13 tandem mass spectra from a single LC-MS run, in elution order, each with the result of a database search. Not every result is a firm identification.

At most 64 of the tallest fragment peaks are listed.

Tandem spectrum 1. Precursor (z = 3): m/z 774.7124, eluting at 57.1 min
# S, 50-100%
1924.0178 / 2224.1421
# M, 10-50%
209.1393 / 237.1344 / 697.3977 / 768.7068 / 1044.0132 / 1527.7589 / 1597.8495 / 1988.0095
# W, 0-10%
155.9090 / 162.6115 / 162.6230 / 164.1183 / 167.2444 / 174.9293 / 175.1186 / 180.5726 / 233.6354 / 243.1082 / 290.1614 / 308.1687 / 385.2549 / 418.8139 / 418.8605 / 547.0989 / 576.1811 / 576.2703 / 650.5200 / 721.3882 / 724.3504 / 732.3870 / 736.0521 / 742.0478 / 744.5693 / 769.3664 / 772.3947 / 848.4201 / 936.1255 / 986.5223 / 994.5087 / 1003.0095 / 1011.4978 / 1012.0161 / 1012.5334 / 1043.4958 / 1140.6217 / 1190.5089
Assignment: HVAM(+15.99)ATPGPVPRPMS(+79.97)PGGTPLR
ID confidence: 90%
Calculated monoisotopic mass: 2321.1174 Da
Bonds covered: 7 of 21
Ions assigned: 1988.0095 y20-H3PO4, 697.3977 y7, 237.1344 b2, 209.1393 a2, 1597.8495 y16-H3PO4, 768.7068 prec-H2O(3+), 1527.7589 b15-H3PO4, 1011.4978 y20-CH4SO(2+), 848.4201 y16(2+), 1043.4958 y20(2+), 290.1614 b3-H2O, 175.1186 y1, 385.2549 y3, 994.5087 y10-H3PO4, 724.3504 b7, 308.1687 b3, 742.0478 prec-H3PO4(3+)

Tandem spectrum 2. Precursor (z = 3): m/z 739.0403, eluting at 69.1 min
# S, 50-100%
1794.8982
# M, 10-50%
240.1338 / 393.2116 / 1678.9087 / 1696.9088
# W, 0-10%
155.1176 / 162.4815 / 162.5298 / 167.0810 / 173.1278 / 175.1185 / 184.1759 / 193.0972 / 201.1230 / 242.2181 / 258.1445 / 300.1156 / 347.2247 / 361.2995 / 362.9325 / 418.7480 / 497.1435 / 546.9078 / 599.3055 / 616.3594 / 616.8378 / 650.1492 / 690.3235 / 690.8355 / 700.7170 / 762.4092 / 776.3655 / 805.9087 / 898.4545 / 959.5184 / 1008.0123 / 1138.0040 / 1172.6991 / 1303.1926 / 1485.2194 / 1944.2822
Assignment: LSGYPSSPSS(+79.97)PKKEVLMSIK
ID confidence: 50%
Alternative assignments: LSGYPSS(+79.97)PSSPKKEVLMSIK (25%); LSGYPSSPS(+79.97)SPKKEVLMSIK (10%)
Positional isomers that this scan does not fully resolve.
Ions assigned for the first candidate: 1794.8982 y16, 1696.9088 y16-H3PO4, 240.1338 b3-H2O, 1172.6991 y10, 1008.0123 y18(2+), 805.9087 y14(2+), 173.1278 a2, 258.1445 b3, 201.1230 b2, 762.4092 y13(2+), 690.3235 b13-NH3(2+), 347.2247 y3

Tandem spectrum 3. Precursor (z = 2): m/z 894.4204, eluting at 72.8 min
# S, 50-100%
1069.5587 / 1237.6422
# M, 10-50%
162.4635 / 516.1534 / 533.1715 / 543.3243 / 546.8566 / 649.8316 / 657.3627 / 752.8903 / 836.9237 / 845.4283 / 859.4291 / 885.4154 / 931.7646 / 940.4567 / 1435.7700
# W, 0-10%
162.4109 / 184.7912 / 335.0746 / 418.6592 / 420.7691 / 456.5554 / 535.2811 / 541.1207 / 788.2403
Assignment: QGS(+79.97)PTPAPLSDNPSLAR
ID confidence: 85%
Alternative assignments: QGSPT(+79.97)PAPLSDNPSLAR (5%)
Positional isomers that this scan does not fully resolve.
Calculated monoisotopic mass: 1786.8251 Da
Bonds covered: 6 of 16
Ions assigned for the first candidate: 1069.5587 y10, 1237.6422 y12, 657.3627 y6, 752.8903 y15-H3PO4(2+), 533.1715 b5-H2O, 1435.7700 y14, 859.4291 y8, 543.3243 y5, 885.4154 prec-H2O(2+), 845.4283 prec-H3PO4(2+), 535.2811 y10(2+), 335.0746 b3-H2O

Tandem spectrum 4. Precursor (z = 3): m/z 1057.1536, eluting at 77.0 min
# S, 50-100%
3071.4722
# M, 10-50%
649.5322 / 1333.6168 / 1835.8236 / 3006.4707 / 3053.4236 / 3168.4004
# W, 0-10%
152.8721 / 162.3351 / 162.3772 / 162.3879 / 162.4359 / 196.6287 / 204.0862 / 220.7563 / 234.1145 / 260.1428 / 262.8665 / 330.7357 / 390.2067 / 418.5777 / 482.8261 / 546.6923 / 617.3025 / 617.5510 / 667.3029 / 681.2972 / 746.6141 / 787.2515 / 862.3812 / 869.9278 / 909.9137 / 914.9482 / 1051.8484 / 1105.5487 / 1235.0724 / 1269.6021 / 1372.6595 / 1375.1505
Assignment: KMS(+79.97)FEGAEGRPAPPTSLPLQGQEGM(+15.99)SSQR
ID confidence: 90%
Calculated monoisotopic mass: 3168.4369 Da
Bonds covered: 7 of 28
Ions assigned: 1333.6168 y12, 667.3029 y12(2+), 1105.5487 y21(2+), 260.1428 b2, 914.9482 y17(2+), 869.9278 b17-H3PO4(2+), 909.9137 b17-H2O(2+), 617.3025 y6-CH4SO, 681.2972 y6, 862.3812 b16(2+), 390.2067 y3

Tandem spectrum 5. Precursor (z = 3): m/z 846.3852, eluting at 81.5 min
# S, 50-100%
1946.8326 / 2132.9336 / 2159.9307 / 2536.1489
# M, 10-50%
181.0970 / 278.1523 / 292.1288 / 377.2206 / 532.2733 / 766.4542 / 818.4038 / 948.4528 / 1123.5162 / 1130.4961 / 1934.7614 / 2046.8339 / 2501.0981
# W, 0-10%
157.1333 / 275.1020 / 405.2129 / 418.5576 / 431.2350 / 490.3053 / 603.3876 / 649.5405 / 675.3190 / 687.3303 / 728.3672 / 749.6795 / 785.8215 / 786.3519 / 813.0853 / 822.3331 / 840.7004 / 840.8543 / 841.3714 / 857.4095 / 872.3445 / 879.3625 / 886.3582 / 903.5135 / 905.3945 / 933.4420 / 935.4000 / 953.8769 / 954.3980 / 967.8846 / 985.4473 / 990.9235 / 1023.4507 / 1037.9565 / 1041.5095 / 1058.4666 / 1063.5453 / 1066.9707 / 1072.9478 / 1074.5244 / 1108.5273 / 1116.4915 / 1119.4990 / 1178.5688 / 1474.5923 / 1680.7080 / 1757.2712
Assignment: YQLSVHESDEGNDC(+57.02)HYLLVMK
ID confidence: 99%
Calculated monoisotopic mass: 2536.1363 Da
Bonds covered: 15 of 20
Ions assigned: 1946.8326 y16, 2132.9336 y18, 292.1288 b2, 1123.5162 y19(2+), 1934.7614 b16, 278.1523 y2, 766.4542 y6, 377.2206 y3, 532.2733 y8(2+), 1130.4961 b19(2+), 1474.5923 b13, 490.3053 y4, 905.3945 y15(2+), 886.3582 b15(2+), 603.3876 y5, 275.1020 b2-NH3, 1063.5453 y8, 405.2129 b3, 1058.4666 y18-NH3(2+), 1066.9707 y18(2+), 675.3190 y11(2+), 728.3672 b6, 967.8846 b16(2+), 1023.4507 y17(2+), 840.7004 prec-NH3(3+), 857.4095 b7, 903.5135 y7, 1178.5688 y9

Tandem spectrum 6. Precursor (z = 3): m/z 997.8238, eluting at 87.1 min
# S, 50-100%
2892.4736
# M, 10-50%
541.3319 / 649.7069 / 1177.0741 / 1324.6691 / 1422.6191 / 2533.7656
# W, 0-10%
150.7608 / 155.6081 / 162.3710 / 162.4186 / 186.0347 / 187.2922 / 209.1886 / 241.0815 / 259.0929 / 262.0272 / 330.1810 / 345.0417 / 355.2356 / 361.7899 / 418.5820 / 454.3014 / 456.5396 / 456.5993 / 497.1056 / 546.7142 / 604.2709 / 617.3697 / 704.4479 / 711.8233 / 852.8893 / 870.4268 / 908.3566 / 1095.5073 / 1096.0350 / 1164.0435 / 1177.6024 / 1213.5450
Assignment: LGIAVIHGEAQDAESDLVDGRHS(+79.97)PPTVK
ID confidence: 45%
Alternative assignments: LGIAVIHGEAQDAES(+79.97)DLVDGRHSPPTVK (15%)
Positional isomers that this scan does not fully resolve.
Ions assigned for the first candidate: 541.3319 y5, 1177.0741 b23-H3PO4(2+), 1324.6691 b26-H3PO4(2+), 1095.5073 y21-H3PO4(2+), 1164.0435 y22-H3PO4(2+), 704.4479 b7, 454.3014 b5, 355.2356 b4

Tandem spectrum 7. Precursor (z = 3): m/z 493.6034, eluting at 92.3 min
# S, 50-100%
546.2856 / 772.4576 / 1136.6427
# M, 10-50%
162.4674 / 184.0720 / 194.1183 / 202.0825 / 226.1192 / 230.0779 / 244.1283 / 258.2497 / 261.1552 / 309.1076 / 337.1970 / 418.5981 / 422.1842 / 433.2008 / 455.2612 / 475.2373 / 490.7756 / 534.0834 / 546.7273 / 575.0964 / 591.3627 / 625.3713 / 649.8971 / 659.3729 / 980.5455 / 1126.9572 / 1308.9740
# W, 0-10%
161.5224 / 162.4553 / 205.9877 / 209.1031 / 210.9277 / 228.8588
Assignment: NDLGVAHLLLGDNK
ID confidence: 99%
Calculated monoisotopic mass: 1477.7889 Da
Bonds covered: 9 of 13
Ions assigned: 1136.6427 y11, 546.2856 y5, 772.4576 y7, 659.3729 y6, 261.1552 y2, 980.5455 y9, 230.0779 b2, 202.0825 a2, 625.3713 y12(2+), 490.7756 y9(2+), 433.2008 y4, 455.2612 y8(2+), 244.1283 y2-NH3, 209.1031 int AH

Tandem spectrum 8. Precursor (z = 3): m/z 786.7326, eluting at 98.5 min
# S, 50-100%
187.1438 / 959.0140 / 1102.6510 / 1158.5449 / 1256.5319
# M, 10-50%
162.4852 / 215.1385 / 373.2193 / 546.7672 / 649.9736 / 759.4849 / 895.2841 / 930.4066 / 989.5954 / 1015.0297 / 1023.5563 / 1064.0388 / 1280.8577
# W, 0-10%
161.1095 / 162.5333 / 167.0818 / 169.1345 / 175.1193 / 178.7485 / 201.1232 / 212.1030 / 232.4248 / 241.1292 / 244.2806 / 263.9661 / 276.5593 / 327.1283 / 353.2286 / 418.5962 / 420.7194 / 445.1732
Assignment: TLEPVRPPVIPNDYVQS(+79.97)PTR
ID confidence: 90%
Calculated monoisotopic mass: 2357.1781 Da
Bonds covered: 5 of 19
Ions assigned: 1102.6510 b10, 1158.5449 y10-H3PO4, 959.0140 y17-H3PO4(2+), 187.1438 a2, 1256.5319 y10, 215.1385 b2, 930.4066 y7, 373.2193 y3, 212.1030 int PN, 175.1193 y1, 353.2286 int PVR, 327.1283 int PND

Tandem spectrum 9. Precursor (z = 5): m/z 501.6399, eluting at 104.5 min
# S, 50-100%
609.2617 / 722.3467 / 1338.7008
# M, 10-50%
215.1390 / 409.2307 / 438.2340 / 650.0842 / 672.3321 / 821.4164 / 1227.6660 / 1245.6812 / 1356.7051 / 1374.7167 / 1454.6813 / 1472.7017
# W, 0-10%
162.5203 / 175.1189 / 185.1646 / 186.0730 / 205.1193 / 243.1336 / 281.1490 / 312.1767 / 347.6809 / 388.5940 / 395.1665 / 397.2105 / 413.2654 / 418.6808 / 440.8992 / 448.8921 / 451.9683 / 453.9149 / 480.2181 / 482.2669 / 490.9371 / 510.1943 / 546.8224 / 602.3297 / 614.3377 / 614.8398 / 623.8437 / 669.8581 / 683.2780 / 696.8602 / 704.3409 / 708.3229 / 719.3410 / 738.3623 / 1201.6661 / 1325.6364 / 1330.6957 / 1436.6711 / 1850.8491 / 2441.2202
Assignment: VDHGAEIVIETLRLS(+79.97)GGTS(+79.97)PHR
ID confidence: 40%
Alternative assignments: VDHGAEIVIET(+79.97)LRLSGGTS(+79.97)PHR (25%); VDHGAEIVIETLRLSGGT(+79.97)S(+79.97)PHR (15%); VDHGAEIVIETLRLS(+79.97)GGT(+79.97)SPHR (5%)
Positional isomers that this scan does not fully resolve.
Ions assigned for the first candidate: 722.3467 b7, 609.2617 b6, 821.4164 b8, 409.2307 y3, 672.3321 y12-H3PO4(2+), 1472.7017 y13-H3PO4, 175.1189 y1, 480.2181 b5, 704.3409 b7-H2O, 312.1767 y2, 395.1665 int HGAE, 205.1193 y3(2+)

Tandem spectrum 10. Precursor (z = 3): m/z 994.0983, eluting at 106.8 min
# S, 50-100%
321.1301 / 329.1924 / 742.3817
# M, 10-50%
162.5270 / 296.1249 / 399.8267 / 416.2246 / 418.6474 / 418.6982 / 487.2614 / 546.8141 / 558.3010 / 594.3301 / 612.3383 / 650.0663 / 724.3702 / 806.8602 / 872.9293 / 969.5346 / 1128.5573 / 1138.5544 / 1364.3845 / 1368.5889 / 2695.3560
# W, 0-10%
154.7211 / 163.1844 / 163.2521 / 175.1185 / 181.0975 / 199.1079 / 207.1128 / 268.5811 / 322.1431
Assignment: GAVPTSVSFGSTGDSPESFSSSS(+79.97)PSAASPGR
ID confidence: 30%
Alternative assignments: GAVPTSVSFGSTGDSPESFSS(+79.97)SSPSAASPGR (10%); GAVPTSVSFGSTGDSPESFSSS(+79.97)SPSAASPGR (5%); GAVPTSVSFGSTGDSPESFS(+79.97)SSSPSAASPGR (5%)
Positional isomers that this scan does not fully resolve.
Ions assigned for the first candidate: 329.1924 y3, 742.3817 y8, 416.2246 y4, 724.3702 y8-H2O, 558.3010 y6, 612.3383 b7, 487.2614 y5, 175.1185 y1, 199.1079 int PT, 181.0975 int PT-H2O

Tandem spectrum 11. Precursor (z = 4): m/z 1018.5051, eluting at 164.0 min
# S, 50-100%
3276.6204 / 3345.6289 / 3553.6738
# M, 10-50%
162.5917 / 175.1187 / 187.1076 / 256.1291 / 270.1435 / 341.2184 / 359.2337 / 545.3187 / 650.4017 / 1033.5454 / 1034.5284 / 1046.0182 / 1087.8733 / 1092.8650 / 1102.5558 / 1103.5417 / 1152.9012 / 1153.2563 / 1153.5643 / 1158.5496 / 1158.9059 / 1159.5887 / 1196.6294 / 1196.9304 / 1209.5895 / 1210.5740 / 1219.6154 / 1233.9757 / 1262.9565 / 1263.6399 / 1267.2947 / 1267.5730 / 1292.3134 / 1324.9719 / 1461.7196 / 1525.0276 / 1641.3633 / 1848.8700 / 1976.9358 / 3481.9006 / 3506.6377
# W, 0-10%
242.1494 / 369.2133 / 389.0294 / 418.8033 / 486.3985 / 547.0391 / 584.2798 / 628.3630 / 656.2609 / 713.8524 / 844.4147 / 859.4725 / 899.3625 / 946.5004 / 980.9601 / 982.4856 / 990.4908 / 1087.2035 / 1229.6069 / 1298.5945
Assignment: VSSLLQS(+79.97)PSFREELDVLIQEQMNKGESSSNLWALR
ID confidence: 80%
Ions assigned: 3553.6738 y30-H2O, 3276.6204 y28, 3345.6289 y29-H3PO4, 1219.6154 y11, 1092.8650 y28(3+), 1046.0182 y18(2+), 256.1291 b3-H2O, 1102.5558 y19(2+), 1033.5454 y9, 545.3187 y4, 1461.7196 y13, 1209.5895 y21(2+), 359.2337 y3, 187.1076 b2, 175.1187 y1, 980.9601 y17-NH3(2+), 946.5004 y8, 982.4856 y25(3+), 369.2133 b4-H2O, 859.4725 y7, 242.1494 int LQ, 628.3630 b6

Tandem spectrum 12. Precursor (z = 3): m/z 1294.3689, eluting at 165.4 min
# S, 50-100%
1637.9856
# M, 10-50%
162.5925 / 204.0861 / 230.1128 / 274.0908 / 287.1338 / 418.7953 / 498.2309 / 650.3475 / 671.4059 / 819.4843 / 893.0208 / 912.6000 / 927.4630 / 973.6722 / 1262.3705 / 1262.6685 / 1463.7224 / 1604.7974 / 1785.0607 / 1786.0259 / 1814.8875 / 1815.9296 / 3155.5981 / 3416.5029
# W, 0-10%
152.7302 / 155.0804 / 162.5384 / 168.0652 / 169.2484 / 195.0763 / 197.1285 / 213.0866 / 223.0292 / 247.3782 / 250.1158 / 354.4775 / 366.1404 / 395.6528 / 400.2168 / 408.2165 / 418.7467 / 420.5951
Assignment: KAPLQS(+79.97)PVDEPVVLSDEVIFPLTVSLDKLPVNTLK
ID confidence: 55%
Ions assigned: 1637.9856 y15, 671.4059 y6, 1785.0607 y16, 819.4843 y15(2+), 912.6000 y8, 893.0208 y16(2+), 197.1285 b4-NH3(2+)

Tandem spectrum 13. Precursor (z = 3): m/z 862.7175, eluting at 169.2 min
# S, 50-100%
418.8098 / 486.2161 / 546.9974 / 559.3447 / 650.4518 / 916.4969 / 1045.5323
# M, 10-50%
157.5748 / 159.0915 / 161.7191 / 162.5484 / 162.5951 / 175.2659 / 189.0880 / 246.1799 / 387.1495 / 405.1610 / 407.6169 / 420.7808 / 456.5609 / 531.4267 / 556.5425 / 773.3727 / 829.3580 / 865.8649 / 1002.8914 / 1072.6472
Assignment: STDTVPS(+79.97)DTEELWEDLEALEVK
ID confidence: 45%
Alternative assignments: STDTVPSDT(+79.97)EELWEDLEALEVK (35%); STDT(+79.97)VPSDTEELWEDLEALEVK (5%)
Positional isomers that this scan does not fully resolve.
Ions assigned for the first candidate: 486.2161 b5-H2O, 1045.5323 y9, 559.3447 y5, 916.4969 y8, 159.0915 W immonium, 387.1495 b4-H2O, 405.1610 b4, 189.0880 b2, 246.1799 y2

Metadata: The sample material stems from Carassius carassius. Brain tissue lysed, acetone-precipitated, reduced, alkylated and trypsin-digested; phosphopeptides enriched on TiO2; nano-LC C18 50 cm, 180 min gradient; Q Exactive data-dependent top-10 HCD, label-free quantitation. Sample conditions: material: brain; extract: phosphopeptides (TiO2 enrichment). Enzyme: trypsin. What were the spectra measured on? Q Exactive.